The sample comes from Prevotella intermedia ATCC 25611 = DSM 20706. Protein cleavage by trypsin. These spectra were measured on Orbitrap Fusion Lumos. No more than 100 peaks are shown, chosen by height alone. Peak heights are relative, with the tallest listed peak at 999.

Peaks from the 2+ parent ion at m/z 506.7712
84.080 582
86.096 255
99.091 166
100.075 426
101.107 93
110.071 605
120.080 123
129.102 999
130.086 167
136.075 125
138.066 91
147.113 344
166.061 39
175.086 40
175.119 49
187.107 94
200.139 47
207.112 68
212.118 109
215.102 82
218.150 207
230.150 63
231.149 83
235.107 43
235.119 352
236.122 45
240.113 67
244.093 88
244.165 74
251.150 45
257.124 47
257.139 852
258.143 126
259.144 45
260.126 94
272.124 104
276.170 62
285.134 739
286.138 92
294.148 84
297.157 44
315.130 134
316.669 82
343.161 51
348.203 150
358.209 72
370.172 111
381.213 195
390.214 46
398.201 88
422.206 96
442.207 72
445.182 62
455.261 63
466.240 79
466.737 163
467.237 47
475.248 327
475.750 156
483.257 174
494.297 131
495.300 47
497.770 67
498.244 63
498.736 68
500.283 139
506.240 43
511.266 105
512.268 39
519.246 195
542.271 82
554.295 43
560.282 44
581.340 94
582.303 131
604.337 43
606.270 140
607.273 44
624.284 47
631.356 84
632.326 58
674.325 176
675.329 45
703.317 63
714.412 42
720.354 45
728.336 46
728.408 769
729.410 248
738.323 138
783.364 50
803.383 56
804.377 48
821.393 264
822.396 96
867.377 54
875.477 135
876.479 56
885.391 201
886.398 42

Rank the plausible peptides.
HFPHIYAK
Estimated probability: 0.99

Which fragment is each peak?
147.113 -> y1, 218.150 -> y2, 381.213 -> y3, 494.297 -> y4, 631.356 -> y5, 728.408 -> y6, 875.477 -> y7, 285.134 -> b2, 519.246 -> b4, 260.126 -> b4^2, 632.326 -> b5, 316.669 -> b5^2, 398.201 -> b6^2, 129.102 -> y1-H2O, 130.086 -> y1-NH3, 200.139 -> y2-H2O, 257.139 -> a2, 604.337 -> a5, 497.770 -> precursor-H2O^2, 348.203 -> internal PHI, 511.266 -> internal PHIY, 582.303 -> internal PHIYA, 84.080 -> K-NH3 immonium, 86.096 -> L/I immonium, 101.107 -> K immonium, 110.071 -> H immonium, 120.080 -> F immonium, 136.075 -> Y immonium, 258.143 -> a2 13C, 259.144 -> a2 13C2, 286.138 -> b2 13C, 495.300 -> y4 13C, 512.268 -> internal PHIY 13C, 729.410 -> y6 13C, 876.479 -> y7 13C

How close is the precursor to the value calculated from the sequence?
Calc. m/z 506.7718, error -1.2 ppm.

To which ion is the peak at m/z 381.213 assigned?
mz=381.213; ion=y3; description=the last 3 residues (YAK), charge 1+

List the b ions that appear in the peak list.
b2, b4, b5 and b6.